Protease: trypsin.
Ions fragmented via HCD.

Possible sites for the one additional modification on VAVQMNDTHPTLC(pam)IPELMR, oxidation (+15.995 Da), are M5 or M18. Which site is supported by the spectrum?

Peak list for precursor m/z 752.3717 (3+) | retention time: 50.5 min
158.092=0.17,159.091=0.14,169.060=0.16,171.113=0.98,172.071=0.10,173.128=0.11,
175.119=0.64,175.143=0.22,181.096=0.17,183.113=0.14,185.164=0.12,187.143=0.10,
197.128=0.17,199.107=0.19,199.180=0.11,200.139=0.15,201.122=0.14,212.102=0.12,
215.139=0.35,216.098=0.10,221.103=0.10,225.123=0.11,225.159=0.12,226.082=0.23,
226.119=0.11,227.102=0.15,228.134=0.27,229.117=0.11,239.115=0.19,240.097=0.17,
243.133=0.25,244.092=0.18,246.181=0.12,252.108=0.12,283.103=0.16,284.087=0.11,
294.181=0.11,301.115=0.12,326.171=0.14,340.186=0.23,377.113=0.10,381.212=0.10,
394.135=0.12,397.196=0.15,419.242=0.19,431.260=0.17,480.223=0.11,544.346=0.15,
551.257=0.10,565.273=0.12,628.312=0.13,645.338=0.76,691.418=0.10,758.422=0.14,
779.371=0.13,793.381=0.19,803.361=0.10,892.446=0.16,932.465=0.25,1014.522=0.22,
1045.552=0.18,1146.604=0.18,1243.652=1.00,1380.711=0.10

What is seen for y5 at 645.338, y7 at 932.465 and y10 at 1243.652 fits M5 and does not fit M18. Site: M5. Peptide: VAVQM(ox)NDTHPTLC(pam)IPELMR.

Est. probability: 90%
Fragment annotation: y1 at 175.119, y3 at 419.242, y5 at 645.338, y6 at 758.422, y7 at 932.465, y8 at 1045.552, y9 at 1146.604, y10 at 1243.652, y11 at 1380.711, b2 at 171.113, y1-NH3 at 158.092, y5-NH3 at 628.312, b4-NH3 at 381.212, int. IPE at 340.186, int. M(ox)ND at 377.113